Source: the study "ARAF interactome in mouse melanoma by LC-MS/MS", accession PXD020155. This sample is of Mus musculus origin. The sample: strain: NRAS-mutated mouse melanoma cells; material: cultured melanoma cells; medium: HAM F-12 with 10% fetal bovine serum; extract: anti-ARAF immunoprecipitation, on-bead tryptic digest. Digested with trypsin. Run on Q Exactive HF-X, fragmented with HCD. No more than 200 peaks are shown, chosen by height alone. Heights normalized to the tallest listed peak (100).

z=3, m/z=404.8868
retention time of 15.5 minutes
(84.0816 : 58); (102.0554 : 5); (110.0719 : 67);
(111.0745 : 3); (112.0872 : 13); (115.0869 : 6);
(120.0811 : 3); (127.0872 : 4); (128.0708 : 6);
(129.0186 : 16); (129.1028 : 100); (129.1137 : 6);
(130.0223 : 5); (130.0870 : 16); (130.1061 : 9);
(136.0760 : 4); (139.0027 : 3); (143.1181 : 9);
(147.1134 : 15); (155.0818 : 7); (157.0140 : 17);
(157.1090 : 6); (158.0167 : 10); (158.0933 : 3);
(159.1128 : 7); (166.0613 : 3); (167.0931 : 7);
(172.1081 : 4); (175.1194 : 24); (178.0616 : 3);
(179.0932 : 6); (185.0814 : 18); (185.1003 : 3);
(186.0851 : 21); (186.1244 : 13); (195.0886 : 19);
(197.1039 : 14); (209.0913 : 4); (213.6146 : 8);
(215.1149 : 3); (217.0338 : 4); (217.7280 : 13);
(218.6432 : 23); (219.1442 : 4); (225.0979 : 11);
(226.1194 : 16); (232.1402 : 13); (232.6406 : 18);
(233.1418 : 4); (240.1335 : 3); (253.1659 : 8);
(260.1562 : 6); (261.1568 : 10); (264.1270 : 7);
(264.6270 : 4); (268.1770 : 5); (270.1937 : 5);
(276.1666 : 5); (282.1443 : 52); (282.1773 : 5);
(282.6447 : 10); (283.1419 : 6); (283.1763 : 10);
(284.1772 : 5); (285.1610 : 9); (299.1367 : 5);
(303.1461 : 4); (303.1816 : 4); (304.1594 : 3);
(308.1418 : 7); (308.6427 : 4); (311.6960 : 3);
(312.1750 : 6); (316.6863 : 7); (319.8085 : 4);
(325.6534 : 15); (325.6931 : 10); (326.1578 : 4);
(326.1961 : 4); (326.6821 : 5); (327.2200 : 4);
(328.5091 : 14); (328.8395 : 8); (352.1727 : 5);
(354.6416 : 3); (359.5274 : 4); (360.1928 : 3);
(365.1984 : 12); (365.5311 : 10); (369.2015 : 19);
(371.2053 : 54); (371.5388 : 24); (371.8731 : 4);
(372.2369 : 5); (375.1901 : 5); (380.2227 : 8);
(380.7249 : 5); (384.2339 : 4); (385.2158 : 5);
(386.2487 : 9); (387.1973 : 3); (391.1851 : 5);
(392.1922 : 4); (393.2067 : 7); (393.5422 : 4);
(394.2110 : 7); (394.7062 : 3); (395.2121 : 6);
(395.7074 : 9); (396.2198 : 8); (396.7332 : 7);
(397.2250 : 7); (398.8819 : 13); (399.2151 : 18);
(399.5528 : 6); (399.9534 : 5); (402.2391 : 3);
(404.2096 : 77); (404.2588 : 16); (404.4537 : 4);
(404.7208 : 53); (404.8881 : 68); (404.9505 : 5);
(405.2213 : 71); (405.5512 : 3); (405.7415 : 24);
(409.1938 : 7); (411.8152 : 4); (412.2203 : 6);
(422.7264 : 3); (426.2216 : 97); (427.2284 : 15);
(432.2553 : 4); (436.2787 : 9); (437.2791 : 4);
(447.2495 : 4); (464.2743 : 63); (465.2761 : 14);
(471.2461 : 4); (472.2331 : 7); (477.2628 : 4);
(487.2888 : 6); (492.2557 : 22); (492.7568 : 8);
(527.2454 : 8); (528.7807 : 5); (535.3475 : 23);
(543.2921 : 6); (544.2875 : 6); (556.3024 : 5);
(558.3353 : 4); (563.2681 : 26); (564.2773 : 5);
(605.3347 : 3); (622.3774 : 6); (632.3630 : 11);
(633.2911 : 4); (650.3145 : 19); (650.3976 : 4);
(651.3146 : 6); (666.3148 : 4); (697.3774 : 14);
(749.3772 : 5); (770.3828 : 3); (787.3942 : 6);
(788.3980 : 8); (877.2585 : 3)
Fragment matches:
  175.1194 y1 +R
  232.1402 y2 +G
  369.2015 y3 +H
  185.1003 y3++
  426.2216 y4 +G
  213.6146 y4++
  282.1443 y5++ +H
  650.3145 y6 +S
  749.3772 y7 +V
  375.1901 y7++
  472.2331 y9++ +GH
  270.1937 b2 +LR
  327.2200 b3 +G
  464.2743 b4 +H
  232.6406 b4++
  282.1773 b5++ +V
  325.6931 b6++ +S
  422.7264 b8++ +HG
  157.1090 y1-H2O
  158.0933 y1-NH3
  215.1149 y2-NH3
  352.1727 y3-NH3
  409.1938 y4-NH3
  633.2911 y6-NH3
  253.1659 b2-NH3
  127.0872 b2-NH3++
  447.2495 b4-NH3
  632.3630 b6-H2O
  316.6863 b6-H2O++
  385.2158 b7-H2O++
  436.2787 a4
  398.8819 parent-H2O+++
  399.2151 parent-NH3+++
  404.8881 parent+++
  110.0719 imm. H
  112.0872 imm. R-NH3
  129.1137 imm. R
  111.0745 imm. H isotope
  233.1418 b4++ isotope
  282.6447 y5++ isotope
  326.1961 b6++ isotope
  399.5528 parent-NH3+++ isotope
  405.2213 parent+++ isotope
  427.2284 y4 isotope
  437.2791 a4 isotope
  465.2761 b4 isotope
  651.3146 y6 isotope
Ranking:
* LRGHVSHGHGR, firm
Modified residues: none | Elemental formula: C50H81N23O13 | Calculated mass: 1211.6384 Da | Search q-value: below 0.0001